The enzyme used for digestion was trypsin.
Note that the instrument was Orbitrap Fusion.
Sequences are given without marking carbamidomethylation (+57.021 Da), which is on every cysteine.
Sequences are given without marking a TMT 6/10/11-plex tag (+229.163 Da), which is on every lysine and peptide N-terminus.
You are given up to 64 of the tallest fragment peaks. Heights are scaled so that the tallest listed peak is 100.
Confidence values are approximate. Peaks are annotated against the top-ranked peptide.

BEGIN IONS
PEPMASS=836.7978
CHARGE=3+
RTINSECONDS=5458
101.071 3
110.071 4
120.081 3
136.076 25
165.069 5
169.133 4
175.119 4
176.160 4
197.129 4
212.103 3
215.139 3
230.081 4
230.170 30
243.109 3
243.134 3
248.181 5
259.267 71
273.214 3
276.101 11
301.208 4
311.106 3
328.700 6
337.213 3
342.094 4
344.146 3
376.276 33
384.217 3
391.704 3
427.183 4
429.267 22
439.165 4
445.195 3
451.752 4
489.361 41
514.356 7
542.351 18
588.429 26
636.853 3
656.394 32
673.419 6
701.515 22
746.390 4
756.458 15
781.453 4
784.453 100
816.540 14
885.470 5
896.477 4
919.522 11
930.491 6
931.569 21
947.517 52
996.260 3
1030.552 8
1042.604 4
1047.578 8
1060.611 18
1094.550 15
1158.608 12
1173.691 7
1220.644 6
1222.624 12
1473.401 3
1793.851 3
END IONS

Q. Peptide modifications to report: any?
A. Yes, it is modified: oxidation on M7 and deamidation on N12.

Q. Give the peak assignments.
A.
m/z 376.276: y1 +K
m/z 489.361: y2 +L
m/z 588.429: y3 +V
m/z 701.515: y4 +I
m/z 816.540: y5 +D
m/z 931.569: y6 +N[Deamidated]
m/z 1060.611: y7 +E
m/z 1173.691: y8 +I
m/z 301.208: b1 +A
m/z 429.267: b2 +Q
m/z 542.351: b3 +L
m/z 656.394: b4 +N
m/z 784.453: b5 +Q
m/z 947.517: b6 +Y
m/z 1094.550: b7 +M[Oxidation]
m/z 1042.604: y7-18
m/z 930.491: b6-17
m/z 1030.552: b7-64
m/z 1158.608: b8-64
m/z 273.214: a1
m/z 514.356: a3
m/z 756.458: a5
m/z 919.522: a6
m/z 215.139: internal IE-28
m/z 243.109: internal NQ
m/z 243.134: internal IE
m/z 276.101: internal M[Oxidation]Q
m/z 311.106: internal YM[Oxidation]
m/z 344.146: internal N[Deamidated]DI
m/z 439.165: internal QYM[Oxidation]
m/z 101.071: immonium Q
m/z 136.076: immonium Y
m/z 230.170: whole tag

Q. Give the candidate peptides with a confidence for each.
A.
1. AQLNQYM[Oxidation]QLIEN[Deamidated]DIVLK: high, 99%

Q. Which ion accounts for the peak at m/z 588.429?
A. Identity of m/z 588.429: y3 - the last 3 residues (VLK), charge 1+.

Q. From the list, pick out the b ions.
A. b1, b2, b3, b4, b5, b6 and b7.

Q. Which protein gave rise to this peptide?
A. NADH dehydrogenase (ahpF, P42974), residues 9 to 25.

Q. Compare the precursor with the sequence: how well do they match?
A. Calculated m/z 836.7976 implies an error of +0.2 ppm.